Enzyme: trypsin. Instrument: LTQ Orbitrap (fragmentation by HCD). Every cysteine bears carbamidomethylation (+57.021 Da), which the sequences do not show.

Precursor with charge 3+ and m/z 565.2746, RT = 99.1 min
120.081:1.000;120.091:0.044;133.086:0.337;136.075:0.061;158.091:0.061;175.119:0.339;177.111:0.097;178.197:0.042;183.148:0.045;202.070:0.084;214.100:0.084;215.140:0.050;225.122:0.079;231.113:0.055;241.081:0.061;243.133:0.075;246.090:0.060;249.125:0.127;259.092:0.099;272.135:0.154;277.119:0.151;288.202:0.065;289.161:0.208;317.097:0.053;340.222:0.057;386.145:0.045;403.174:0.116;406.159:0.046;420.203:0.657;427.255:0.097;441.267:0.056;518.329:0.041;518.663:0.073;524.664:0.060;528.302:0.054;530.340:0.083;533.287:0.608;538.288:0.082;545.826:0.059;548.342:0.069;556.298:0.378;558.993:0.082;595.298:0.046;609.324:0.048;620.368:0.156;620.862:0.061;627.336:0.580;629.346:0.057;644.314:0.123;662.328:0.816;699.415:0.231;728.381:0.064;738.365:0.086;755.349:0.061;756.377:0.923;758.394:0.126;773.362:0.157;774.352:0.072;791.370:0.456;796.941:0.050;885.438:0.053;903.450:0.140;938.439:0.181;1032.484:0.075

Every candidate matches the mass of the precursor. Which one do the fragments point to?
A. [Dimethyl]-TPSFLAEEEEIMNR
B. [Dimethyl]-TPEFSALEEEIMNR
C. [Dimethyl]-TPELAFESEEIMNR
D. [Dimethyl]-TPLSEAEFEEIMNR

D, sequence [Dimethyl]-TPLSEAEFEEIMNR.

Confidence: 0.90
Marked peaks: 120.081 imm F; 158.091 y1-NH3; 175.119 y1; 215.140 internal EI-CO; 225.122 internal EI-H2O; 241.081 internal EE-H2O; 243.133 internal EI; 246.090 internal MN; 249.125 internal EF-CO; 259.092 internal EE; 272.135 y2-NH3; 277.119 internal EF; 289.161 y2; 340.222 b3; 403.174 y3-NH3; 406.159 internal EFE; 420.203 y3; 427.255 b4; 528.302 a5; 533.287 y4; 538.288 b5-H2O; 556.298 b5; 609.324 b6-H2O; 627.336 b6; 644.314 y5-H2O; 662.328 y5; 728.381 a7; 738.365 b7-H2O; 756.377 b7; 773.362 y6-H2O; 774.352 y6-NH3; 791.370 y6; 885.438 b8-H2O; 903.450 b8; 938.439 y7; 1032.484 b9